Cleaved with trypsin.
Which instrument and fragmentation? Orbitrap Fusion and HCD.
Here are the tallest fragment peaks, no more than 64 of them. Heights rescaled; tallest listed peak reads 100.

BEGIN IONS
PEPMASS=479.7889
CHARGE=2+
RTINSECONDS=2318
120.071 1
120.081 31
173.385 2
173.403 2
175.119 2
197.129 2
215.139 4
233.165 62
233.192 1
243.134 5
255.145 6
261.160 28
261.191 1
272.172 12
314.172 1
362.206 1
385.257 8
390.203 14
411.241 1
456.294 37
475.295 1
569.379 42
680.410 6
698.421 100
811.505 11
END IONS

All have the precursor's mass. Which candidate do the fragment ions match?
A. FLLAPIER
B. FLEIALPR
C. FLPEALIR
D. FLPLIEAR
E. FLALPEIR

FLEIALPR, option B. Matched fragment ions of the b and y series: 4 for A, 9 for B, 4 for C, 4 for D and 4 for E.

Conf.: 0.99
Peak labels:
- y1, 175.119
- y2, 272.172
- y3, 385.257
- y4, 456.294
- y5, 569.379
- y6, 698.421
- y7, 811.505
- b2, 261.160
- b3, 390.203
- y2-NH3, 255.145
- y6-H2O, 680.410
- a2, 233.165
- a3, 362.206
- internal LE-CO, 215.139
- internal LE, 243.134
- internal EIA, 314.172
- imm F, 120.081